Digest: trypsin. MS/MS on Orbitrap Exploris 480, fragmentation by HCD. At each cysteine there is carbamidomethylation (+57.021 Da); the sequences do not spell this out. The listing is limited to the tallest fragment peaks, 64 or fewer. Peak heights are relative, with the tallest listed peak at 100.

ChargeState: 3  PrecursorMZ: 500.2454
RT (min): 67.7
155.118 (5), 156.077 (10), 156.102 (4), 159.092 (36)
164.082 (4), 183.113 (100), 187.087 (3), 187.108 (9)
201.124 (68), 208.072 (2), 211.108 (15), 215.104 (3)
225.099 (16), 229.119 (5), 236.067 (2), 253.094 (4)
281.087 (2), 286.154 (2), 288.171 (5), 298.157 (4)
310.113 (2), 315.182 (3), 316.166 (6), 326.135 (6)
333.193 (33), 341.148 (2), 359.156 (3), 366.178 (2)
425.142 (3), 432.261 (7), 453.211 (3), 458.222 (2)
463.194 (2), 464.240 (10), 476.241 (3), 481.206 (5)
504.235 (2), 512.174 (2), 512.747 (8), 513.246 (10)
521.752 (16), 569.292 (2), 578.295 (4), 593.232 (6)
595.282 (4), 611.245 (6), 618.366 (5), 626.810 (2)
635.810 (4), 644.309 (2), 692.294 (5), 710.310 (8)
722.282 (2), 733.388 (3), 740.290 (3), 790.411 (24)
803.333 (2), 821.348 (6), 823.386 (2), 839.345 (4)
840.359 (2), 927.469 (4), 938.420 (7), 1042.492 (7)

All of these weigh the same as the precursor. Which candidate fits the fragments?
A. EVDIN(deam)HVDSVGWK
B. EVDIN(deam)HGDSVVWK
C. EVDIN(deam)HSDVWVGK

Answer: B
The b and y ion matches total 9 for A, 12 for B and 8 for C.

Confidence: high, 99%
Peaks accounted for: 159.092 -> immonium W; 187.108 -> int SV; 201.124 -> a(2); 211.108 -> b(2)-H2O; 215.104 -> int VD; 225.099 -> int N(deam)H-CO; 229.119 -> b(2); 253.094 -> int N(deam)H; 286.154 -> int VW; 310.113 -> int N(deam)HG; 315.182 -> y(2)-H2O; 316.166 -> y(2)-NH3; 326.135 -> b(3)-H2O; 333.193 -> y(2); 359.156 -> int GDSV; 366.178 -> int IN(deam)H; 425.142 -> int N(deam)HGD; 432.261 -> y(3); 464.240 -> y(8)^2+; 481.206 -> int DIN(deam)H; 512.747 -> y(9)-H2O^2+; 513.246 -> y(9)-H2O^2+ isotope; 521.752 -> y(9)^2+; 569.292 -> y(10)-H2O^2+; 578.295 -> y(10)^2+; 618.366 -> y(5); 635.810 -> y(11)^2+; 692.294 -> b(6)-NH3; 733.388 -> y(6); 790.411 -> y(7); 927.469 -> y(8); 1042.492 -> y(9)